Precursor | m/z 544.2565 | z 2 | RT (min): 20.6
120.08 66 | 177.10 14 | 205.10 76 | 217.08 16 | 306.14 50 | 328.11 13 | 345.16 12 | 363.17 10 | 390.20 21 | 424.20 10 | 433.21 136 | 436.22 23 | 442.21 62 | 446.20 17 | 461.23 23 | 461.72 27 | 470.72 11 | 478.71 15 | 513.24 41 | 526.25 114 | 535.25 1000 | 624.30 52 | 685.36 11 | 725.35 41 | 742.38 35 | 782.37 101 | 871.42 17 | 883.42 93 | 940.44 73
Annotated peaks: y6 685.36, y7 742.38, y8 871.42, y8++ 436.22, b2 217.08, b9++ 478.71, b3-H2O 328.11, prec-H2O++ 535.25
Best match: DTEGPRQGDL (85%); else something unlisted (15%)
PTMs: none; Mass error: +3.9 ppm; Backbone bonds with an ion: 4 of 9; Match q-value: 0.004; Neutral mass: 1086.498 Da

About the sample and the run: Recorded for this sample: run type: standard; material: synthetic tryptic peptide pool. Instrument and fragmentation method: Orbitrap Fusion ETD, HCD. Sample: chemically synthesised peptides.